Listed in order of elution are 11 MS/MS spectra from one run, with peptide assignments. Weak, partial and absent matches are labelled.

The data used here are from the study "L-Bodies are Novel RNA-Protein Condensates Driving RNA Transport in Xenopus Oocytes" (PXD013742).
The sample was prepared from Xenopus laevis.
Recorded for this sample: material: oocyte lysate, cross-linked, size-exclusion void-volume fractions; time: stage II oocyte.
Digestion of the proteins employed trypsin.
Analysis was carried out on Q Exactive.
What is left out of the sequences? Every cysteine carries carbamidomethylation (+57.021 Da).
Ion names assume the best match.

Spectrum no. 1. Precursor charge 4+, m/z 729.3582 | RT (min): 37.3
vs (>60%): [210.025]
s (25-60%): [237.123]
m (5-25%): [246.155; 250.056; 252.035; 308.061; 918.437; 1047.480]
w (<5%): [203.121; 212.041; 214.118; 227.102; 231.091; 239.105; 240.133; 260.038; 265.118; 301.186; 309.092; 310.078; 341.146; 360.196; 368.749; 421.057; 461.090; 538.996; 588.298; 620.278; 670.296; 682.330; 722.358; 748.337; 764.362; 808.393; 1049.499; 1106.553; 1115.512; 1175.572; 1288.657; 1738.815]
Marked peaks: 246.155 -> y2 +AR | 620.278 -> y5 +NME | 748.337 -> y6 +Q | 918.437 -> y8 +GL | 1047.480 -> y9 +E | 1175.572 -> y10 +K | 588.298 -> y10++ | 1288.657 -> y11 +L | 265.118 -> b2 +TY | 1115.512 -> b9 | 237.123 -> a2
Best candidate: TYEEGLRHEPTNAQLKEGLQNMEAR
Confidence in the match: highly likely, 90%

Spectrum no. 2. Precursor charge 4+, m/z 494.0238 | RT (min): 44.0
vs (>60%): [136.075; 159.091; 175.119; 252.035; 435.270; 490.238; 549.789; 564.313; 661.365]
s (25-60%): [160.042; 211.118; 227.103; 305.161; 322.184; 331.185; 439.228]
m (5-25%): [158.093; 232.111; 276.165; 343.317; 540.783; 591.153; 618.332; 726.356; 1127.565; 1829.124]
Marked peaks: 175.119 -> y1 +R | 322.184 -> y2 +F | 435.270 -> y3 +I | 564.313 -> y4 +E | 661.365 -> y5 +P | 331.185 -> y5++ | 490.238 -> b4 | 618.332 -> b5 +K | 549.789 -> b9++ | 158.093 -> y1-NH3 | 305.161 -> y2-NH3 | 211.118 -> b2-NH3 | 540.783 -> b9-H2O++ | 227.103 -> internal PE
Best candidate: ARFDKLETHLTPEIFR
Confidence in the match: almost certain, 99%

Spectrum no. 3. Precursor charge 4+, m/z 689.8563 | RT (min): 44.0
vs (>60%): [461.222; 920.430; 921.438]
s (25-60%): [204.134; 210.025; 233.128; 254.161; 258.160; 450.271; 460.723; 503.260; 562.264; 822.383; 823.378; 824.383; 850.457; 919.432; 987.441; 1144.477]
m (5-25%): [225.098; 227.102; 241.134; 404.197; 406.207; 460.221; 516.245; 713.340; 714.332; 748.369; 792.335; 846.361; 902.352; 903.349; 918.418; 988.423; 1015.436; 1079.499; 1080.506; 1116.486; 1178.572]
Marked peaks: 204.134 -> y2 +GK | 450.271 -> y4 +FV | 850.457 -> y8 | 406.207 -> b4 | 503.260 -> b5 +P | 748.369 -> b14++
Best candidate: KYGGPPPEFVHTGQQPSVGTEIFVGK
Confidence in the match: about even, 60%
Alternatives: none of these (about even, 40%)

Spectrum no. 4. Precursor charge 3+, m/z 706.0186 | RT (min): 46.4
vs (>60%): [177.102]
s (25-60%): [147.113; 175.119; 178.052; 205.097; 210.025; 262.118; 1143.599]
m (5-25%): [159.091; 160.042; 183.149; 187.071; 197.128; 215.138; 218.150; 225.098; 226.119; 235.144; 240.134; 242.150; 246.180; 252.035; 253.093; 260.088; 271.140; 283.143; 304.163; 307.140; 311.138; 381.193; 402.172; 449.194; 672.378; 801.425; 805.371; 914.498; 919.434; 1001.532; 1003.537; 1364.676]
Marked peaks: 147.113 -> y1 +K | 246.180 -> y2 +V | 1003.537 -> y10 | 205.097 -> b2 +GF | 262.118 -> b3 +G | 177.102 -> a2 | 242.150 -> internal AAV | 304.163 -> internal GFV
Best candidate: GFGFVYFASHDSADKAAVVK
Confidence in the match: highly likely, 90%

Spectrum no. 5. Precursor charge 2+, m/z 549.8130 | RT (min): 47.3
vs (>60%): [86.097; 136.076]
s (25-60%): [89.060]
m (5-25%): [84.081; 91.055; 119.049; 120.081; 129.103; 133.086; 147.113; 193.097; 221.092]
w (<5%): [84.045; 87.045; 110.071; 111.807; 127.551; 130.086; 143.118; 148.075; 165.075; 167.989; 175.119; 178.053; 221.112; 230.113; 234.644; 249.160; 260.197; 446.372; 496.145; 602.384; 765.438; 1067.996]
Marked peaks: 147.113 -> y1 +K | 260.197 -> y2 +L | 602.384 -> y5 +TQL | 221.092 -> b2 +YG | 129.103 -> y1-H2O | 130.086 -> y1-NH3 | 193.097 -> a2 | 230.113 -> internal TQ | 84.045 -> Imm-Q-NH3 | 84.081 -> Imm-K-NH3 | 86.097 -> Imm-L/I | 136.076 -> Imm-Y
Best candidate: YGLYTQLLK
Confidence in the match: highly likely, 85%
Alternatives: none of these (less likely, 15%)

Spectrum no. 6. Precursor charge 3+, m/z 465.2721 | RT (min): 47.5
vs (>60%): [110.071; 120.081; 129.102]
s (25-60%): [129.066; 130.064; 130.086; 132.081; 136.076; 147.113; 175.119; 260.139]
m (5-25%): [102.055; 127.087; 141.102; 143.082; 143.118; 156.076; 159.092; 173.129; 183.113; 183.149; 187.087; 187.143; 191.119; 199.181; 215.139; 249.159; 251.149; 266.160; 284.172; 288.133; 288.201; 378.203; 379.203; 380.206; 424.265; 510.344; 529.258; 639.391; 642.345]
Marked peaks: 147.113 -> y1 +K | 284.172 -> y2 +H | 510.344 -> y4 +IL | 639.391 -> y5 +E | 529.258 -> b5 | 642.345 -> b6 +I | 129.102 -> y1-H2O | 130.086 -> y1-NH3 | 266.160 -> y2-H2O | 102.055 -> Imm-E | 110.071 -> Imm-H
Best candidate: ADKVDILEILHK
Confidence in the match: highly likely, 90%

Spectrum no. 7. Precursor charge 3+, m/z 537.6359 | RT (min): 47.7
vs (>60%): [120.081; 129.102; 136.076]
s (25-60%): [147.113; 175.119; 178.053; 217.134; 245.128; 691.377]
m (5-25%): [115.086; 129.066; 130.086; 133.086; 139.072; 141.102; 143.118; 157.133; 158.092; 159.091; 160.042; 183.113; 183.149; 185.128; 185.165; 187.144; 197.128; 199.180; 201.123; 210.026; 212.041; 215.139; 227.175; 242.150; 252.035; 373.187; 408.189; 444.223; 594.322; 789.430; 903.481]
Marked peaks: 147.113 -> y1 +K | 594.322 -> y5 | 691.377 -> y6 +P | 129.102 -> y1-H2O | 130.086 -> y1-NH3 | 141.102 -> b3-H2O++ | 789.430 -> b7-H2O | 903.481 -> b8-NH3 | 143.118 -> a2 | 373.187 -> internal PFQ | 408.189 -> internal PFY | 444.223 -> internal PFQA | 120.081 -> Imm-F | 136.076 -> Imm-Y
Best candidate: LGKPFYTLPFQATK
Confidence in the match: about even, 60%
Alternatives: none of these (about even, 40%)

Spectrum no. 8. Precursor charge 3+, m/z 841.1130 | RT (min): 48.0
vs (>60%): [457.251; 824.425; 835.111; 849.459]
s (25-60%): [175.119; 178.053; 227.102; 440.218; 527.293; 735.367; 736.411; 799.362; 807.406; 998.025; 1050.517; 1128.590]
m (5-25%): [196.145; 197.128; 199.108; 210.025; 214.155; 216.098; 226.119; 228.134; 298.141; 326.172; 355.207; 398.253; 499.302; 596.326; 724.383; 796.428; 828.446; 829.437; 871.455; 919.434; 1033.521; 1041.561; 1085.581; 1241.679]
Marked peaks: 175.119 -> y1 +R | 457.251 -> y4 +PQG | 736.411 -> y13++ | 849.459 -> y15++ +PE | 998.025 -> y18++ +PAE | 398.253 -> b3 +QLR | 527.293 -> b4 +E | 824.425 -> b7 +PAE | 1050.517 -> b9 +PE | 596.326 -> y5-NH3 | 724.383 -> y6-NH3 | 871.455 -> y7-NH3 | 1041.561 -> y9-NH3 | 1128.590 -> y10-NH3 | 1241.679 -> y11-NH3 | 807.406 -> b7-NH3 | 214.155 -> a2 | 499.302 -> a4 | 796.428 -> a7 | 835.111 -> parent-H2O+++ | 199.108 -> internal EP-CO | 226.119 -> internal PQ | 227.102 -> internal EP | 228.134 -> internal NL | 298.141 -> internal EPA | 326.172 -> internal PEV
Best candidate: QLREPAEPEVNLSGLFQRPQGR
Confidence in the match: highly likely, 90%

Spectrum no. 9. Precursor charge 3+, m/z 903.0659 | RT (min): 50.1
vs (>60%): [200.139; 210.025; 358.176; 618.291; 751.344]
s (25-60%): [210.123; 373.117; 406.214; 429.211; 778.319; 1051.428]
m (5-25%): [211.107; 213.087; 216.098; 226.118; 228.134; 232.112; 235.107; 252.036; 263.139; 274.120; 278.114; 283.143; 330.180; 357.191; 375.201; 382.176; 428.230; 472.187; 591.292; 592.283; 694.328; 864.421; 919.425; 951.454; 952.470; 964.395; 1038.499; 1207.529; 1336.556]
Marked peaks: 406.214 -> y3 +CVK | 618.291 -> y5 +PD | 778.319 -> y6 +C | 964.395 -> y7 +W | 1051.428 -> y8 +S | 1207.529 -> y10 +GV | 1336.556 -> y11 +E | 228.134 -> b2 +QV | 375.201 -> b3 +F | 210.123 -> b2-H2O | 211.107 -> b2-NH3 | 357.191 -> b3-H2O | 358.176 -> b3-NH3 | 428.230 -> b4-H2O | 429.211 -> b4-NH3 | 591.292 -> b5-H2O | 592.283 -> b5-NH3 | 200.139 -> a2 | 213.087 -> internal PD | 235.107 -> internal AY | 274.120 -> internal SW | 373.117 -> internal CPD | 382.176 -> internal FAY | 472.187 -> internal PDCV
Best candidate: QVFAYFSGNKNDEGVSWCPDCVK
Confidence in the match: highly likely, 90%

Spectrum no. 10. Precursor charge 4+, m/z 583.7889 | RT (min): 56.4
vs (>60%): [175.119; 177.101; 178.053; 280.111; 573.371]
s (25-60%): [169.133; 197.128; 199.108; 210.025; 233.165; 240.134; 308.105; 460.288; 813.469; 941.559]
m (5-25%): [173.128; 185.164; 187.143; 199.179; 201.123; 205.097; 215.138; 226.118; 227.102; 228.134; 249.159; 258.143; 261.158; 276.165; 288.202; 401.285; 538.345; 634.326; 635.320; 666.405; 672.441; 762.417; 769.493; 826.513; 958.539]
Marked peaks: 634.326 -> y5 | 762.417 -> y6 +K | 958.539 -> y8 +PV | 205.097 -> b2 +GF | 258.143 -> y2-H2O | 177.101 -> a2
Best candidate: GFCFITFKEEDPVKNIMEK
Confidence in the match: about even, 60%
Alternatives: none of these (about even, 40%)

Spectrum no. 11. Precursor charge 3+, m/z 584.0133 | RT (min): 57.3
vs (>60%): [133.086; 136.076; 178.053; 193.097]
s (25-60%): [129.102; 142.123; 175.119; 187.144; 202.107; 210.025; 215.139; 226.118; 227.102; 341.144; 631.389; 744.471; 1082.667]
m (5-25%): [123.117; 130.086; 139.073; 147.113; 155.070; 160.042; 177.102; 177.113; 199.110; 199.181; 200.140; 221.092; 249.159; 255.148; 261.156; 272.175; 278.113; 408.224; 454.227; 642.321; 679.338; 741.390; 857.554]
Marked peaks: 175.119 -> y1 +R | 631.389 -> y5 | 744.471 -> y6 +L | 857.554 -> y7 +I | 1082.667 -> y9 +PQ | 215.139 -> b2 +IT | 200.140 -> y3-NH3++ | 187.144 -> a2 | 341.144 -> internal PEN | 454.227 -> internal PENL | 679.338 -> internal PENLPQ
Best candidate: ITPENLPQILSQLKR
Confidence in the match: highly likely, 90%